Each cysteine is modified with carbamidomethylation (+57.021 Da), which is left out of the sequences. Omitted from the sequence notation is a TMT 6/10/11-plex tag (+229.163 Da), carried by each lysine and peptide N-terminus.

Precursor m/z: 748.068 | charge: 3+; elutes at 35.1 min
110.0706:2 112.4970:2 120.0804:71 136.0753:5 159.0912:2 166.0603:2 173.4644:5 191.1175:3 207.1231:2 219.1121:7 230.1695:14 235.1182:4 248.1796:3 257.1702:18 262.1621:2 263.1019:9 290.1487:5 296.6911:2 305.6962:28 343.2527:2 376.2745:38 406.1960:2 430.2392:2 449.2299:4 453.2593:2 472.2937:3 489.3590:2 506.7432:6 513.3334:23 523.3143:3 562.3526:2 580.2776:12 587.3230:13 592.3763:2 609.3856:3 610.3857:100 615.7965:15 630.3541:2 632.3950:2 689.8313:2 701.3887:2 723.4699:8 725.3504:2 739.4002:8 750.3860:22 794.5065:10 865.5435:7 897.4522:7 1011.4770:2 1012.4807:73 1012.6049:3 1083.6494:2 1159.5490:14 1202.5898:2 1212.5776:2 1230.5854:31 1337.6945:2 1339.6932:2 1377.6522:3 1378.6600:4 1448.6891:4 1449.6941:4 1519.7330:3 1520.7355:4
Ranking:
  IEDYFDFAFAALPHK (firm, 99%)
Monoisotopic mass: 2241.1876 Da
Matched intensity: 85%
Backbone bonds with an ion: 14 of 14
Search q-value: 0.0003
Protein match: GB1/RHD3-type G domain-containing protein (SEY1, G0RYQ1)
Position in protein: 230-244
Ions assigned: 110.0706 (H immonium), 120.0804 (F immonium), 136.0753 (Y immonium), 191.1175 (int FA-CO), 207.1231 (int PH-CO), 219.1121 (int FA), 230.1695 (whole tag), 235.1182 (int PH), 257.1702 (y2(2+)), 263.1019 (int FD), 290.1487 (int AFA), 305.6962 (y3(2+)), 343.2527 (b1), 376.2745 (y1), 472.2937 (b2), 513.3334 (y2), 587.3230 (b3), 592.3763 (y3-H2O), 610.3857 (y3), 723.4699 (y4), 750.3860 (b4), 794.5065 (y5), 865.5435 (y6), 897.4522 (b5), 1012.4807 (b6), 1012.6049 (y7), 1083.6494 (y8), 1159.5490 (b7), 1202.5898 (a8), 1212.5776 (b8-H2O), 1230.5854 (b8), 1377.6522 (b9), 1378.6600 (b9 M+1), 1448.6891 (b10), 1449.6941 (b10 M+1), 1519.7330 (b11), 1520.7355 (b11 M+1)

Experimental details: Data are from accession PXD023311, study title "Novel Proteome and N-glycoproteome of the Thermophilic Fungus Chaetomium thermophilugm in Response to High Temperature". Taxonomy: Thermochaetoides thermophila. Cleavage enzyme: trypsin. Which instrument and fragmentation? Q Exactive Plus and HCD.